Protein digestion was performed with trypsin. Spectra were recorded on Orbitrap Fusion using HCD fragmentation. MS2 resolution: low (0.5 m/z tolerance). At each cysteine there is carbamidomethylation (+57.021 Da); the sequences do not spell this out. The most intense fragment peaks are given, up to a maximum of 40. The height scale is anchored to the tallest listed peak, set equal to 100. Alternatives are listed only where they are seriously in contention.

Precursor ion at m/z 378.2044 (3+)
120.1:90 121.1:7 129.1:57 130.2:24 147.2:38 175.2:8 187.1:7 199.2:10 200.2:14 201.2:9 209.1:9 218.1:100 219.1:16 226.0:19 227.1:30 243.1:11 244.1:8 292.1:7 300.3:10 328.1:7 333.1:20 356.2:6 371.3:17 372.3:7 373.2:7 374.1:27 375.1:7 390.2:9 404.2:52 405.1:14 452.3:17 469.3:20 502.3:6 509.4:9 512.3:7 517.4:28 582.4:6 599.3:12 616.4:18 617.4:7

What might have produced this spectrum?
NKPEFLADAK, 99%

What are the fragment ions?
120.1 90 imm. F
121.1 7 unknown
129.1 57 y1-H2O
130.2 24 unknown
147.2 38 y1
175.2 8 unknown
187.1 7 unknown
199.2 10 unknown
200.2 14 y2-H2O
201.2 9 unknown
209.1 9 unknown
218.1 100 y2
219.1 16 unknown
226.0 19 unknown
227.1 30 unknown
243.1 11 b2
244.1 8 unknown
292.1 7 unknown
300.3 10 unknown
328.1 7 unknown
333.1 20 y3 or y6(2+)
356.2 6 b6-H2O(2+)
371.3 17 unknown
372.3 7 unknown
373.2 7 unknown
374.1 27 unknown
375.1 7 unknown
390.2 9 unknown
404.2 52 y4
405.1 14 y4 M+1
452.3 17 b4-NH3
469.3 20 b4
502.3 6 unknown
509.4 9 unknown
512.3 7 unknown
517.4 28 y5
582.4 6 unknown
599.3 12 unknown
616.4 18 b5
617.4 7 b5 M+1

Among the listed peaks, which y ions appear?
y1, y2, y4 and y5.

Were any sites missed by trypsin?
Zero.

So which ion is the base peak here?
The annotation at m/z 218.1 is y2, which stands for the last 2 residues (AK), charge 1+.